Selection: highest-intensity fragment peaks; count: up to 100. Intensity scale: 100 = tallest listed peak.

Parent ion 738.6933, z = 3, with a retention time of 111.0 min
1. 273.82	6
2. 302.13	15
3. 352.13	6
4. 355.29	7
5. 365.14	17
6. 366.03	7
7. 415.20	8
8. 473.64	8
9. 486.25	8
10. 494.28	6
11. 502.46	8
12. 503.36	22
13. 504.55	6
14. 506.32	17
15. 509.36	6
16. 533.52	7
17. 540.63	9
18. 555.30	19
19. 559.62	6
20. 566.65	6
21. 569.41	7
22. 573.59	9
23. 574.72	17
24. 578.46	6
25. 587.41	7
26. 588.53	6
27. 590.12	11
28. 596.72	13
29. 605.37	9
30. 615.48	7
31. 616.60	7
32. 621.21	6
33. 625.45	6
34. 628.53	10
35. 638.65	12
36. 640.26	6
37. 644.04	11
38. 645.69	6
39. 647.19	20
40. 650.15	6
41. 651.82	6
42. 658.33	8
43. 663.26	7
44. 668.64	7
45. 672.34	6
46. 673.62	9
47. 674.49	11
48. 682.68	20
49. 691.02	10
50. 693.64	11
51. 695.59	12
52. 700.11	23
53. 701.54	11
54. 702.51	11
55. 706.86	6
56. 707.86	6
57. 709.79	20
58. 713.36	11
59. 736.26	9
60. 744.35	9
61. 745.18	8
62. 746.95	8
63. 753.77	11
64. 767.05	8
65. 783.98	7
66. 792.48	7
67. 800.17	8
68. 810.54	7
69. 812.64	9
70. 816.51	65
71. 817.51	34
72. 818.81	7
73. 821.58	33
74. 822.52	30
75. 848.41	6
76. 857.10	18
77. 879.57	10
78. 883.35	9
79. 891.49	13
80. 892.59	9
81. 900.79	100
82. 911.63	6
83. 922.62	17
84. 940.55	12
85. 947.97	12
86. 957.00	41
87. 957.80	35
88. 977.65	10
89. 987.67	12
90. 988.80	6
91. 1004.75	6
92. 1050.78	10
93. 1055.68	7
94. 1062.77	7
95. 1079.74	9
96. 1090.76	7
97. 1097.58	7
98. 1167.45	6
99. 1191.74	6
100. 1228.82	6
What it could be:
#1 DWLSAYWTGFK(carb)SPEQISR (0.65)
Interpreted peaks:
503.36,y4
816.51,y7
987.67,y8
1191.74,y10
596.72,y10^2
647.19,y11^2
821.58,y13^2
900.79,y15^2
957.00,y16^2
302.13,b2
415.20,b3
502.46,b4
736.26,b6
922.62,b7
700.11,b11^2
486.25,y4-NH3
555.30,b5-H2O
605.37,b10-H2O^2
691.02,b11-H2O^2
504.55,y4 isotope
817.51,y7 isotope
988.80,y8 isotope

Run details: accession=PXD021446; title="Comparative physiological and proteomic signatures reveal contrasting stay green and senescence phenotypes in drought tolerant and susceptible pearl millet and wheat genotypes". The study's record names Triticum aestivum and [Pennisetum] glaucum subsp. monodii. The sample: extract: total protein, SDS-PAGE pre-fractionated, in-gel tryptic digest. The digesting enzyme was trypsin. Precursors were fragmented using CID; instrument: LTQ Orbitrap Elite. The fragment scans are low resolution (about ±0.5 m/z).